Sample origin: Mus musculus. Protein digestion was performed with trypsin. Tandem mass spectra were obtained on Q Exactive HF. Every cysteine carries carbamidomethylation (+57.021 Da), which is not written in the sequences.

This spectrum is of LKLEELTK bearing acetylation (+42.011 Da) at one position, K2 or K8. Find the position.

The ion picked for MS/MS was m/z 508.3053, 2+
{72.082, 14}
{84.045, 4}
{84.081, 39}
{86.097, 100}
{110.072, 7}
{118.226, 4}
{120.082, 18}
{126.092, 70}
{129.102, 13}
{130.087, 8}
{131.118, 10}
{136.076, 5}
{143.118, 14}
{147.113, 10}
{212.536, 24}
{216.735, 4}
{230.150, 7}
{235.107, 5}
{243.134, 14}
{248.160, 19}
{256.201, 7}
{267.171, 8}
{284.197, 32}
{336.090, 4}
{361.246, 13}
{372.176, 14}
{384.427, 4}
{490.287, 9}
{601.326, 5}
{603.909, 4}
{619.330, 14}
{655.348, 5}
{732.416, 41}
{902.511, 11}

The position is K2, as in LK(ac)LEELTK. Checked against y2+ at 248.160, b2+ at 284.197 and y6+ at 732.416: K2 fits, no fit for K8.

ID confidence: 99%
Peak identities:
* 147.113 = y1+
* 248.160 = y2+
* 361.246 = y3+
* 490.287 = y4+
* 619.330 = y5+
* 732.416 = y6+
* 902.511 = y7+
* 284.197 = b2+
* 129.102 = y1-H2O+
* 130.087 = y1-NH3+
* 230.150 = y2-H2O+
* 601.326 = y5-H2O+
* 267.171 = b2-NH3+
* 256.201 = a2+
* 243.134 = internal-LE
* 372.176 = internal-LEE
* 84.045 = imm. E-H2O
* 84.081 = imm. K-NH3
* 86.097 = imm. L/I
* 126.092 = imm. K(ac)-NH3
* 143.118 = imm. K(ac)